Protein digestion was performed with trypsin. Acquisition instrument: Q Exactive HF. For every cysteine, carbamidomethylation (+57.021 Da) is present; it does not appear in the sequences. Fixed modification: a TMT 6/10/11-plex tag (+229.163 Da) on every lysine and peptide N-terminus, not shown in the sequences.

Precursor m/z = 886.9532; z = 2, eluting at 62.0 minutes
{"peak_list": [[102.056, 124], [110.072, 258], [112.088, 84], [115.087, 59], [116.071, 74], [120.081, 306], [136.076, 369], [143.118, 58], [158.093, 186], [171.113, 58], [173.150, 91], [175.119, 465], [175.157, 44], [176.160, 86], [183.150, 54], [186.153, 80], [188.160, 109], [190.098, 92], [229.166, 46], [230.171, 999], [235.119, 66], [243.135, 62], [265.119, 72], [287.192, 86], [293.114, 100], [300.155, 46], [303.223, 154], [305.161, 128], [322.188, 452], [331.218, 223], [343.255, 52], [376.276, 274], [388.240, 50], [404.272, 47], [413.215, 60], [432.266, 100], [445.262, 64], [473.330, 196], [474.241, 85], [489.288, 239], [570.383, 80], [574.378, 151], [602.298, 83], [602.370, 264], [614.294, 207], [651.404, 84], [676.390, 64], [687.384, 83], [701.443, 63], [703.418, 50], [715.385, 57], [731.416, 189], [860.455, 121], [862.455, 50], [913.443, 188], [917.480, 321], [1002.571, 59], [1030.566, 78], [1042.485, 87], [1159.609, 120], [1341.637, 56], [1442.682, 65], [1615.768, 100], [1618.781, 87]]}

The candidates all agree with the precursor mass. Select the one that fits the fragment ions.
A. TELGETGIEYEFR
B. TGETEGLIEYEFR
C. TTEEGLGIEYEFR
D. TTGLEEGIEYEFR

TTGLEEGIEYEFR, labeled D. Counting the matched b and y ions gives 10 for A, 9 for B, 12 for C and 16 for D.

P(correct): 99%
Assignments: {"E immonium": 102.056, "R-NH3 immonium": 112.088, "F immonium": 120.081, "Y immonium": 136.076, "internal-GL-CO": 143.118, "y1-NH3": 158.093, "internal-GL": 171.113, "y1": 175.119, "cleaved tag": 230.171, "internal-LE": 243.135, "internal-EY-CO": 265.119, "internal-EY": 293.114, "internal-GLE": 300.155, "a1": 303.223, "y2-NH3": 305.161, "y2": 322.188, "b1": 331.218, "a2": 404.272, "b2": 432.266, "b3": 489.288, "a4": 574.378, "b4": 602.370, "y4": 614.294, "a5": 703.418, "b5": 731.416, "b6": 860.455, "y7": 913.443, "b7": 917.480, "a8": 1002.571, "b8": 1030.566, "y8": 1042.485, "b9": 1159.609, "y11": 1341.637, "y12": 1442.682}